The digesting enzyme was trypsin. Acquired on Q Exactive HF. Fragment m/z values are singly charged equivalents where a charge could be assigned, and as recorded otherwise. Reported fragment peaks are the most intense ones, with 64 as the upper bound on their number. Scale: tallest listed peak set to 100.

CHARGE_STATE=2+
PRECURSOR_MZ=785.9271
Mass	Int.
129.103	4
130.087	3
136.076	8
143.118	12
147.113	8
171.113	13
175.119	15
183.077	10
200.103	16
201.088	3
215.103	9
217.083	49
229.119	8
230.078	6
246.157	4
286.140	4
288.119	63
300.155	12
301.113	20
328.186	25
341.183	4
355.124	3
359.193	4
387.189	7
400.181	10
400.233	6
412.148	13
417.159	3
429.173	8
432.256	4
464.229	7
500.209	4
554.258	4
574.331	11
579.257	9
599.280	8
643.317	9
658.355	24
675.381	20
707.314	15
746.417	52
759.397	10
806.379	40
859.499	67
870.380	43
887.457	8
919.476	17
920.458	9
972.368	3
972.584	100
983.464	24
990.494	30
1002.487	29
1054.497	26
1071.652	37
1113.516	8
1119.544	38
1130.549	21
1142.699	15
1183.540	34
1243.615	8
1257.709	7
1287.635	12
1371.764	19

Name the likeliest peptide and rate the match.
AQNDAVIIATGATVAR
Confidence: 99%

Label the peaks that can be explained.
y1 175.119, y2 246.157, y6 574.331, y7 675.381, y8 746.417, y9 859.499, y10 972.584, y11 1071.652, y12 1142.699, y13 1257.709, y14 1371.764, b2 200.103, b4 429.173, b5 500.209, b6 599.280, y7-NH3 658.355, b2-NH3 183.077, b4-NH3 412.148, int DAV 286.140, int NDA 301.113, int NDAV 400.181

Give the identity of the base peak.
m/z 972.584 is due to y10, that is, the last 10 residues (IIATGATVAR), charge 1+.

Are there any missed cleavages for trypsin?
No missed cleavages.

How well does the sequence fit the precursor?
m/z (calc) = 785.9310; error = -5.0 ppm.